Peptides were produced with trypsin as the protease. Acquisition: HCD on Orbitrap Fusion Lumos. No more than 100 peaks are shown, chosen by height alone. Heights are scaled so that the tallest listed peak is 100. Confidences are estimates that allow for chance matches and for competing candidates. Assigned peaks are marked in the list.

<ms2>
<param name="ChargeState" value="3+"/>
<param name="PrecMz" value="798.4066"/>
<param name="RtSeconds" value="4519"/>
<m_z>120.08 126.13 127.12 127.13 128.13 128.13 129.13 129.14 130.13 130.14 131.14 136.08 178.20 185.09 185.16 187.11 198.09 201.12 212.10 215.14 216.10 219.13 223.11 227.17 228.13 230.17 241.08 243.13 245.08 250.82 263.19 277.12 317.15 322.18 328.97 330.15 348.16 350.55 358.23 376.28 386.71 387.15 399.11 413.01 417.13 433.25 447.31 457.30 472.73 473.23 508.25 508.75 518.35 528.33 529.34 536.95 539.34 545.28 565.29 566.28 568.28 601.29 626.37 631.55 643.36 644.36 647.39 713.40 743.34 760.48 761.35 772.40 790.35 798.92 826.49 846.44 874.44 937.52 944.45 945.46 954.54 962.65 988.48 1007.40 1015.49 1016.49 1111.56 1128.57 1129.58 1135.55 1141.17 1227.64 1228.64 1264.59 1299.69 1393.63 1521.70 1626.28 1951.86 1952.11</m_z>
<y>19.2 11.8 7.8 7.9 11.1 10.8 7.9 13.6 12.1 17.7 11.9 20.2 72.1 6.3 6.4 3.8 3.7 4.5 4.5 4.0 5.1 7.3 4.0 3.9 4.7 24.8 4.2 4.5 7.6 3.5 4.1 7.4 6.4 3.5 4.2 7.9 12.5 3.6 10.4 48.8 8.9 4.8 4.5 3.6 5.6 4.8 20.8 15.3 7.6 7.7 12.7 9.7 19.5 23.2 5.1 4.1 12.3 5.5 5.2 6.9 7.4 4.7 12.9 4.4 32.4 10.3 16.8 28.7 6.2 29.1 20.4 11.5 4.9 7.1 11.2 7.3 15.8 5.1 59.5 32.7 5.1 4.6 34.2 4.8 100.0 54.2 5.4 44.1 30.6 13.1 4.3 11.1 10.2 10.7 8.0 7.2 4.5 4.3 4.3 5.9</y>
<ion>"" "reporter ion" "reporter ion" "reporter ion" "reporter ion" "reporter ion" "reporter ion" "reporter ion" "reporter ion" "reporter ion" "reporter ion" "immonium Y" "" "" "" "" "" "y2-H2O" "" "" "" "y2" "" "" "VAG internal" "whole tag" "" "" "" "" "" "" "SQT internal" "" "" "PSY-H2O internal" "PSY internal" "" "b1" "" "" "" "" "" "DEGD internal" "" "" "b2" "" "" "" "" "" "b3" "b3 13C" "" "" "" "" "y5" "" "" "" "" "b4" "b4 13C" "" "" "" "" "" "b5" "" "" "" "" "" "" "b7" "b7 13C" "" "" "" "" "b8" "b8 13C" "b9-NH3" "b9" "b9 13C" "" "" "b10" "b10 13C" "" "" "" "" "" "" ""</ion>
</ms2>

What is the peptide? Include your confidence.
[TMT6plex]-QVADEGDALVAGGVSQTPSYLS
Certainty: almost certain, 99%

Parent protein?
Betaine--homocysteine S-methyltransferase 1 (Bhmt, O35490), residues 109 to 130 (other genes whose proteins hold it: 1).

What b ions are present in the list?
b1, b2, b3, b4, b5, b7, b8, b9 and b10.